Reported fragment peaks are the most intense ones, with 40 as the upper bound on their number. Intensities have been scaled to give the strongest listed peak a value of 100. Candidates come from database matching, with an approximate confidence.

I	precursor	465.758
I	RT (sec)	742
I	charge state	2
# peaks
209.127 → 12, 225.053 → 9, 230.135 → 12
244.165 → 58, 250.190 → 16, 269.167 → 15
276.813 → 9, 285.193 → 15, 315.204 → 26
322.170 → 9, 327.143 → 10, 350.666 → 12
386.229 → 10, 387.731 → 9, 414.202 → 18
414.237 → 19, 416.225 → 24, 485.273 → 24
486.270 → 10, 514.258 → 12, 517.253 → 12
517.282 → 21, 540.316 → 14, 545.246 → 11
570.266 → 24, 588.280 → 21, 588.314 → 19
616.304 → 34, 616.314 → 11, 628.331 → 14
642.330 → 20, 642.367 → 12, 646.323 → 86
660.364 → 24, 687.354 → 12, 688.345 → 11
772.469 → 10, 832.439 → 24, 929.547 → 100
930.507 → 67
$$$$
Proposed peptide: [Acetyl]-MATAKAAPK [0.90]
Modified residues: acetylation on the N-terminus; Explained intensity: 22%; Backbone bonds with an ion: 2 of 8; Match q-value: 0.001; Precursor neutral mass: 929.501 Da; Stretches of unproven order: M1-A6, P8-K9
Labelled peaks:
y2	244.17
y3	315.20
a6	588.31
b6	616.31
b7	687.35
precursor	930.51

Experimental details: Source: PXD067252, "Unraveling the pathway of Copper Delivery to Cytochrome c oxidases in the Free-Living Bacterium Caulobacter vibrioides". The sample was taken from Caulobacter vibrioides NA1000. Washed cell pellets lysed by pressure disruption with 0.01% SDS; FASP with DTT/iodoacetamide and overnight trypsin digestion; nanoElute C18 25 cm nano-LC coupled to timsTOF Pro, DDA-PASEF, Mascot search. Sample conditions: strain: NA1000; material: whole cells. Digestion of the proteins employed trypsin. Run on timsTOF Pro.